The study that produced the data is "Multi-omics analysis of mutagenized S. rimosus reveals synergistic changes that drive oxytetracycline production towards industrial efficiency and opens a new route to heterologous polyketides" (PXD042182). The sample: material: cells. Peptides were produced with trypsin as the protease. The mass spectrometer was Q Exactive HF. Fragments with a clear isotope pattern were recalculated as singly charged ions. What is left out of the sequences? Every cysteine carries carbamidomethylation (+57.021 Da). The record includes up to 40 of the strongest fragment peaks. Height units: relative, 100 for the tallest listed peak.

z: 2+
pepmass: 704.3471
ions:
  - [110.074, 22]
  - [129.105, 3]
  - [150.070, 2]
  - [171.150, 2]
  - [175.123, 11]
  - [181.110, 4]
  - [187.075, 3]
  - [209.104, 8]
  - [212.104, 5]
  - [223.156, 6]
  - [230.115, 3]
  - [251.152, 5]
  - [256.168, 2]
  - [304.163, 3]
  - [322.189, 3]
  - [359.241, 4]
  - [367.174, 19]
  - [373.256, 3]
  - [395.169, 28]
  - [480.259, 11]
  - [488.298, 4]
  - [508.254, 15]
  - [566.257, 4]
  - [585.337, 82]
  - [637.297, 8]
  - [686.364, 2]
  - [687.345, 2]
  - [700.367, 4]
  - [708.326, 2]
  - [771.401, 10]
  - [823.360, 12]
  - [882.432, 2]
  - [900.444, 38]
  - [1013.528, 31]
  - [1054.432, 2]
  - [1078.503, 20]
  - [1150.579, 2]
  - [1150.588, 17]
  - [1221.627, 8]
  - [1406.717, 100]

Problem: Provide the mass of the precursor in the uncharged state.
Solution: Take the m/z, subtract 1.00728, multiply what remains by 2, and you get 1406.680 Da.

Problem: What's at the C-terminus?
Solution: It is arginine (R).

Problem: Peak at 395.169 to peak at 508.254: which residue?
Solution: Subtraction gives 113.085, which matches the residue mass of leucine or isoleucine (L/I) (113.084).

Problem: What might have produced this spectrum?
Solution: GEAHIEADPEIAR
Chance of being right: 99%

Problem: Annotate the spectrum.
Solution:
181.110 → internal AH-CO
209.104 → internal AH
223.156 → internal HI-CO
230.115 → a3
251.152 → internal HI
322.189 → internal AHI
359.241 → y3
367.174 → a4
395.169 → b4
480.259 → a5
508.254 → b5
585.337 → y5
637.297 → b6
700.367 → y6
771.401 → y7
823.360 → b8
882.432 → y8-H2O
900.444 → y8
1013.528 → y9
1150.588 → y10
1221.627 → y11